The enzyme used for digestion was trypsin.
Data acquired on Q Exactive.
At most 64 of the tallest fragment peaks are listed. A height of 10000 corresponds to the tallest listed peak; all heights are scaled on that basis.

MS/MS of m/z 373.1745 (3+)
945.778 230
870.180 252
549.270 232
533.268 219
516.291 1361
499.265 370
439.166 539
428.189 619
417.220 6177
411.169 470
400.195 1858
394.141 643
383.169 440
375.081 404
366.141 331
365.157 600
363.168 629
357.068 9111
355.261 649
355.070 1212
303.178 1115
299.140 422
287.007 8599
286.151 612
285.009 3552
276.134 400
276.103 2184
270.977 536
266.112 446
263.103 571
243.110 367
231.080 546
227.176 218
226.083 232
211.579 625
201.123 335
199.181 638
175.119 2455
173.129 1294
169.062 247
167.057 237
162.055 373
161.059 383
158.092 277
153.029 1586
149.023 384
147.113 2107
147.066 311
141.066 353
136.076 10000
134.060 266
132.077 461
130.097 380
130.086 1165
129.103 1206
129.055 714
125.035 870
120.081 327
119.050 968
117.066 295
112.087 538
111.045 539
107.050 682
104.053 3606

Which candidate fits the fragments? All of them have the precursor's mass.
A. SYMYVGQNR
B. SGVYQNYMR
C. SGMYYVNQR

Option: C; peptide: SGMYYVNQR. Ion types: b and y; matched: 2 for A, 1 for B and 6 for C.

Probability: 0.99
Ion assignments:
175.119,y1
303.178,y2
417.220,y3
516.291,y4
276.103,b3
439.166,b4
158.092,y1-NH3
286.151,y2-NH3
400.195,y3-NH3
499.265,y4-NH3
117.066,a2
411.169,a4
104.053,imm(M)
112.087,imm(R-NH3)
136.076,imm(Y)